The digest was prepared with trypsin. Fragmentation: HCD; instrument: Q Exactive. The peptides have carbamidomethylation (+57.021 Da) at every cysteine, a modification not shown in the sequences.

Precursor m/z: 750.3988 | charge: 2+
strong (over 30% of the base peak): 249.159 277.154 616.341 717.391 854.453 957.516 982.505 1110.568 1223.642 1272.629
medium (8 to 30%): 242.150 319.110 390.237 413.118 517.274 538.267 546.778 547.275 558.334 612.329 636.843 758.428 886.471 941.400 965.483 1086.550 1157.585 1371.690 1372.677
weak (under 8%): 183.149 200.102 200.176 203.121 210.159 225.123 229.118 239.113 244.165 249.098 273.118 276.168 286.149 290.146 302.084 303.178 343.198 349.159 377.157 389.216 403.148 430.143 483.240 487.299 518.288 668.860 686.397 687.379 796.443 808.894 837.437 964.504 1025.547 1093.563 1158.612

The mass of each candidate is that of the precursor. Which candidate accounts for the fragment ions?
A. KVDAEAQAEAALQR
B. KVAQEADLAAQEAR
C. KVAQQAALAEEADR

The answer is KVDAEAQAEAALQR, option A. The b and y ion matches total 12 for A, 3 for B and 3 for C.

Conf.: 99%
Assigned peaks: 1272.629 y12; 957.516 y9; 758.428 y7; 558.334 y5; 1086.550 y10; 886.471 y8; 1157.585 y11; 1371.690 y13; 687.379 y6; 487.299 y4; 343.198 b3; 303.178 y2; 210.159 b2-H2O; 286.149 y2-NH3; 200.176 a2
Likely also present: YLLQQHTVQVDR [z=2] - 277.154 b2; 290.146 y2; 389.216 y3; 390.237 b3; 517.274 y4; 616.341 y5; 717.391 y6; 854.453 y7; 982.505 y8; 1110.568 y9; 1223.642 y10